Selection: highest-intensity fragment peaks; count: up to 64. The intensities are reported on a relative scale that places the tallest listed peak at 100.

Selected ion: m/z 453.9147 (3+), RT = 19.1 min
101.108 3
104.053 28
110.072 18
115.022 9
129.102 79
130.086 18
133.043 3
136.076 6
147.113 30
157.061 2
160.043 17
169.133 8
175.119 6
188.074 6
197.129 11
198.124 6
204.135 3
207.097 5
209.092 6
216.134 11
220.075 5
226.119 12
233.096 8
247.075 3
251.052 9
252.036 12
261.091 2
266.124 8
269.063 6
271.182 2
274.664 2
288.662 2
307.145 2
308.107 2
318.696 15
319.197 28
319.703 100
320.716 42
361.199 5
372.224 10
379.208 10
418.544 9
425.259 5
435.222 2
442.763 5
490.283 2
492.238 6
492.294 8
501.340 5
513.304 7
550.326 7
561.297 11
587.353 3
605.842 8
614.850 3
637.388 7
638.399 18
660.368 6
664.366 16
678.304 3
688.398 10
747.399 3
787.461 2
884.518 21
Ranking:
#1 MESKPVTSKPQK [very high]
PTMs: none
Molecular formula: C58H102N16O19S
Theoretical neutral mass: 1358.7228 Da
Mass error: -0.4 ppm
Explained intensity: 34%
Cleavages seen: 8 of 11
From protein: RNA-binding protein 28 (Rbm28, Q8CGC6)
Residues: 589-600
Measured neutral mass: 1358.722 Da
Order taken from the database: S3-K4, S8-K9, P10-Q11
Peak identities: 147.113 = y1, 372.224 = y3, 587.353 = y5, 688.398 = y6, 787.461 = y7, 884.518 = y8, 442.763 = y8++, 550.326 = y10++, 614.850 = y11++, 261.091 = b2, 129.102 = y1-H2O, 130.086 = y1-NH3, 605.842 = y11-H2O++, 233.096 = a2, 513.304 = int(PVTSK), 101.108 = Imm-K, 104.053 = Imm-M

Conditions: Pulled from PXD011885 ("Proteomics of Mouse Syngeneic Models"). The sample comes from Mus musculus. Recorded for this sample: strain: CT26; tumor type: colorectal cancer; extract: membrane-enriched fraction. Digest: trypsin. Instrument = Q Exactive; fragmentation = HCD.